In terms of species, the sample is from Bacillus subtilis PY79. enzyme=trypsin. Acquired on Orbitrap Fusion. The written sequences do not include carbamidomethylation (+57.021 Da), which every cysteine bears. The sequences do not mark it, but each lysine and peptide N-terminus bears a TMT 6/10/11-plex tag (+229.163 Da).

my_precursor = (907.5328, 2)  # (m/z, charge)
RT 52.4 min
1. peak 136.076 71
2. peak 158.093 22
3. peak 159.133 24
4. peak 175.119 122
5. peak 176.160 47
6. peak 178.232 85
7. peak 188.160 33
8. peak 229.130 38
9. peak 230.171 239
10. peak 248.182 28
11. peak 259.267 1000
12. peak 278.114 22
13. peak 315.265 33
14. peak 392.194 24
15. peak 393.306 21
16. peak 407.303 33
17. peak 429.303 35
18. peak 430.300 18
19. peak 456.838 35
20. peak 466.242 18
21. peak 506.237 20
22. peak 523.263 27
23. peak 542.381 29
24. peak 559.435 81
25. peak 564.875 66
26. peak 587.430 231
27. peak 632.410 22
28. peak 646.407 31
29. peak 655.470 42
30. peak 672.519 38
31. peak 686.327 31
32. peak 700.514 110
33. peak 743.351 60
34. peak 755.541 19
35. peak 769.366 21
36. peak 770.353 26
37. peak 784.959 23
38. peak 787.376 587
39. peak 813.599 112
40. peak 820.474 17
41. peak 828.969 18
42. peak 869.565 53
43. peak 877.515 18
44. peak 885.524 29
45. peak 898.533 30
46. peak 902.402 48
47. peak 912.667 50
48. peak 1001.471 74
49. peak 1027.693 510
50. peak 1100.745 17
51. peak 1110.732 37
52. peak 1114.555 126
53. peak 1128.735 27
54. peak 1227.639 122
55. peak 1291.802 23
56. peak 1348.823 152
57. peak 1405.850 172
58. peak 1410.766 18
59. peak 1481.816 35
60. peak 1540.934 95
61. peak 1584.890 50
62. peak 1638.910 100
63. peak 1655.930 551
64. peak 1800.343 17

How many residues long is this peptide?
Length: 12 residues.

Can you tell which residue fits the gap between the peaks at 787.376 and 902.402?
The observed gap, 115.026, agrees with the residue mass of aspartate (D), 115.027.

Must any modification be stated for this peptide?
No modification to report.

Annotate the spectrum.
y1 at 175.119; y4 at 466.242; y5 at 523.263; y6 at 686.327; y7 at 787.376; y8 at 902.402; y9 at 1001.471; y10 at 1114.555; y11 at 1227.639; b1 at 587.430; b2 at 700.514; b3 at 813.599; b4 at 912.667; b5 at 1027.693; b6 at 1128.735; b6++ at 564.875; b7 at 1291.802; b7++ at 646.407; b8 at 1348.823; b9 at 1405.850; b10++ at 784.959; b11++ at 820.474; y1-NH3 at 158.093; y2-NH3 at 229.130; y3-NH3 at 392.194; y5-NH3 at 506.237; y7-H2O at 769.366; y7-NH3 at 770.353; b6-H2O at 1110.732; a1 at 559.435; a2 at 672.519; a6 at 1100.745; precursor-H2O++ at 898.533; internal YGG at 278.114; immonium Y at 136.076; tag ion at 230.171

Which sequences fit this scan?
* KIIVDTYGGYAR 99%